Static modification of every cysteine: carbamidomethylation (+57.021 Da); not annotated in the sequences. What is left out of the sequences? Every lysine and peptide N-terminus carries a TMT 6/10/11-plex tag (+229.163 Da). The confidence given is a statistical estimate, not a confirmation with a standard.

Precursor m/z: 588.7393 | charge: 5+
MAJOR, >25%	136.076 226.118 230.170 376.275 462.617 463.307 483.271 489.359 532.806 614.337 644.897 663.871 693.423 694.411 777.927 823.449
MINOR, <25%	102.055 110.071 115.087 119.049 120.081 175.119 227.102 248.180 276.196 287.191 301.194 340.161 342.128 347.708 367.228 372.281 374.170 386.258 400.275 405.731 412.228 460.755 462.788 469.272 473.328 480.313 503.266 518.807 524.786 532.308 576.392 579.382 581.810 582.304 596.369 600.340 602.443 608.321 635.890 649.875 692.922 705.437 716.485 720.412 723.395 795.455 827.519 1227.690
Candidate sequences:
1. GPAREPQVYVLDPPKEELSK [high]
Error: -4.6 ppm | Matched intensity: 57% | Bonds covered: 13 of 19 | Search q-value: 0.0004
Labelled peaks: 102.055 -> immonium E, 136.076 -> immonium Y, 226.118 -> internal PQ, 227.102 -> internal EP, 230.170 -> tag ion, 287.191 -> b1, 376.275 -> y1, 462.617 -> y8^3+, 463.307 -> y2, 483.271 -> b7^2+, 532.806 -> b8^2+, 576.392 -> y3, 596.369 -> y6^2+, 614.337 -> b9^2+, 635.890 -> y7-H2O^2+, 644.897 -> y7^2+, 663.871 -> b10^2+, 693.423 -> y8^2+, 705.437 -> y4, 720.412 -> b11^2+, 723.395 -> b5-NH3, 777.927 -> b12^2+
Probable second peptide in the scan: HLVDEPQNLIK (3+, m/z 588.68): 480.313 -> b2, 489.359 -> y2, 579.382 -> b3, 602.443 -> y3, 694.411 -> b4, 716.485 -> y4, 823.449 -> b5

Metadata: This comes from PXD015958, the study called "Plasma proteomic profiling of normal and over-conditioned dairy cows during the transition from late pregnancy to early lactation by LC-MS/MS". The sample originates from Bos taurus. Sample conditions: strain: Holstein; material: blood plasma. Proteins were subjected to digestion with trypsin. The instrument used was Q Exactive Plus.